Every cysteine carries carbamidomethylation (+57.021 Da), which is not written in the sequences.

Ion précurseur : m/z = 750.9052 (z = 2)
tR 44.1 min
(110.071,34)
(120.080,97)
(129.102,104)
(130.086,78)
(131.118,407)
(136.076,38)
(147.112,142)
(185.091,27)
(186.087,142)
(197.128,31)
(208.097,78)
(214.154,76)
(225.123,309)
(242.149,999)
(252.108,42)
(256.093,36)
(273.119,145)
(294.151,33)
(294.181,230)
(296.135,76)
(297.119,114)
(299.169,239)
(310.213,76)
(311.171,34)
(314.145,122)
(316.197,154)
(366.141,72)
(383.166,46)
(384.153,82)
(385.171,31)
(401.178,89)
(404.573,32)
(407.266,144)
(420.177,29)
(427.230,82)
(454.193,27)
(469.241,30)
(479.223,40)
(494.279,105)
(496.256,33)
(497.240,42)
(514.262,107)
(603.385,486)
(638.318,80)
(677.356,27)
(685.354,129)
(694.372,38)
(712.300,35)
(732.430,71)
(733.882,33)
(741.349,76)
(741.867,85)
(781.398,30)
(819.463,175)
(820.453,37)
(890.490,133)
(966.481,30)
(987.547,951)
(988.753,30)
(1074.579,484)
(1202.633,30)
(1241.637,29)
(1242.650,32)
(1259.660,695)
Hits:
#1 IQGQSPASEPVLFK 99%
Mods: none | Chemical formula: C68H109N17O21 | Precursor error: -1.7 ppm | Intensity explained: 78% | Order taken from the database: P10-V11
Annotation: imm F at 120.080; y1-H2O+ at 129.102; y1-NH3+ at 130.086; y1+ at 147.112; internal SP at 185.091; internal QG at 186.087; internal PV at 197.128; a2+ at 214.154; b2-NH3+ at 225.123; b2+ at 242.149; internal GQS at 273.119; y2+ at 294.181; b3+ at 299.169; internal PVL at 310.213; internal QGQ at 314.145; internal PASE at 385.171; internal QGQS at 401.178; y3+ at 407.266; b4+ at 427.230; y9++ at 494.279; b5-H2O+ at 496.256; b5-NH3+ at 497.240; b5+ at 514.262; y5+ at 603.385; y13-H2O++ at 685.354; y13++ at 694.372; y6+ at 732.430; y7+ at 819.463; y8+ at 890.490; y9+ at 987.547; y10+ at 1074.579; y11+ at 1202.633; y12-H2O+ at 1241.637; y12-NH3+ at 1242.650; y12+ at 1259.660

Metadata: Sample origin: Homo sapiens. Fragment ions were generated by HCD.